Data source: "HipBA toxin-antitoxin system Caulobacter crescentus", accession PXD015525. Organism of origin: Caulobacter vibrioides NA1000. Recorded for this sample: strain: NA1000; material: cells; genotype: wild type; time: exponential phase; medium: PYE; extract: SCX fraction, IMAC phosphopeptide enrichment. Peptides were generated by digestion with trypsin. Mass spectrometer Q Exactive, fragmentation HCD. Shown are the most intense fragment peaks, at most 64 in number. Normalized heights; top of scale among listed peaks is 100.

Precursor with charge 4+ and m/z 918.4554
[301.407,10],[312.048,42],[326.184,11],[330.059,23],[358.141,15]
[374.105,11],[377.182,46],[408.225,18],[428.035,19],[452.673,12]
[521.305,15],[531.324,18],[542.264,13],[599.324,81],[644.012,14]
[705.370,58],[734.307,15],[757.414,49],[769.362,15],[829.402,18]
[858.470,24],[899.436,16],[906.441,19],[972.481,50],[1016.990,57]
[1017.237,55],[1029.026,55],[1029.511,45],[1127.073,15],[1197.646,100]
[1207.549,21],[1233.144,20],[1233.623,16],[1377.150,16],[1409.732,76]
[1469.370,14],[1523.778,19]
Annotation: [(531.32, "y4"), (757.41, "y6"), (858.47, "y7"), (1197.65, "y10"), (599.32, "y10(2+)"), (1409.73, "y12"), (705.37, "y12(2+)"), (1523.78, "y13"), (972.48, "y17(2+)"), (1029.03, "y18(2+)"), (1127.07, "y20(2+)"), (377.18, "b4"), (734.31, "b7"), (1207.55, "b12"), (829.40, "b8-H2O"), (358.14, "int(PEM)"), (408.23, "int(PNPV)"), (521.31, "int(PNPVI)"), (542.26, "int(PEMIA)")]
Shortlist:
1. GAFTPEMIASMAPNPVIFAMANPDPEITPEEVKR, 90%
Modified residues: none
Formula: C163H256N40O50S3
Mass error: +1.2 ppm
Source protein: NADP-dependent malic enzyme (CCNA_03663, A0A0H3CFK2)
Location: 276-309
Protein's organism: Caulobacter vibrioides
Measured neutral mass: 3669.792 Da
Order not shown by the fragments: G1-T4, P5-M7, I8-A12, P13-N14, P15-V16, F18-A21, P23-D24, P25-I27, P29-E30, E31-R34